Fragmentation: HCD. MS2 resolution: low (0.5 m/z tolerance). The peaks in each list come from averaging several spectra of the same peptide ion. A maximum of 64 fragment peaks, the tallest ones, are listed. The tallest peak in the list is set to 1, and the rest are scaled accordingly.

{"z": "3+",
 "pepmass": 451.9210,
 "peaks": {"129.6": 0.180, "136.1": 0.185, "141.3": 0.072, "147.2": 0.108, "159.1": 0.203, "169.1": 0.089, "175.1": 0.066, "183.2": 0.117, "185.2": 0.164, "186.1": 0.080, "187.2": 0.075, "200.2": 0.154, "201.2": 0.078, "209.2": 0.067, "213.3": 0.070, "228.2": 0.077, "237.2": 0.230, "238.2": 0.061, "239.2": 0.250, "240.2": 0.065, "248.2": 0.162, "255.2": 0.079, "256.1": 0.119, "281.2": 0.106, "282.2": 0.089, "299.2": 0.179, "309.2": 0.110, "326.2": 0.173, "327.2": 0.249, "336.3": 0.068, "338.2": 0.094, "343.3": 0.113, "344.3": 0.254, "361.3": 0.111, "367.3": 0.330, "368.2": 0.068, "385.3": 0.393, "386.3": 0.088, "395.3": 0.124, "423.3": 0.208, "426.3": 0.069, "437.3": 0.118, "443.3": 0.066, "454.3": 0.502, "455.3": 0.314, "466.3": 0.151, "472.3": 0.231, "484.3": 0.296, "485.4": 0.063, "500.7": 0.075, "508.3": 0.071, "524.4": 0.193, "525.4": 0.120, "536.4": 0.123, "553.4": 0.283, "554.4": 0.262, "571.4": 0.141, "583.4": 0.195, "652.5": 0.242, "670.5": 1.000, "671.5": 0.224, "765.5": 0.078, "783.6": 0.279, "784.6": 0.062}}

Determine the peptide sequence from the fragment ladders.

Neutral mass 1352.741 Da (precursor m/z 451.9210, 3+).

Stepping through the y ions from the C-terminus, beginning from water plus a proton (19.018):
y1 147.2: +128.2 = K/Q
y2 248.2: +101.0 = T
y3 385.3: +137.1 = H
y4 484.3: +99.0 = V
y5 583.4: +99.1 = V
y6 670.5: +87.1 = S
y7 783.6: +113.1 = L/I
Subtracting the last y ion from MH+: 570.1 = a gap, left open

Beginning at a proton (1.007), read the b ions from the N-terminus:
b? 344.3: +343.3 = a gap, left open
b? 472.3: +128.0 = K/Q
b? 571.4: +99.1 = V

Sequence with mass gaps: [343.3](K/Q)VLSVVHT(K/Q). Any L could be I.

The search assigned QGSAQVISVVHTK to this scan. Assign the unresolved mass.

- QGSA: calculated 343.149, observed 343.3
Peptide mass: 1352.741 Da (calculated).

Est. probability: 99%
Peaks accounted for: [(147.2, "y1"), (248.2, "y2"), (385.3, "y3"), (484.3, "y4"), (583.4, "y5"), (670.5, "y6"), (783.6, "y7"), (344.3, "b4"), (472.3, "b5"), (571.4, "b6"), (367.3, "y3-H2O"), (466.3, "y4-H2O"), (765.5, "y7-H2O"), (169.1, "b2-NH3"), (255.2, "b3-H2O"), (326.2, "b4-H2O"), (454.3, "b5-H2O"), (553.4, "b6-H2O"), (368.2, "y3-H2O+i"), (671.5, "y6+i"), (784.6, "y7+i")]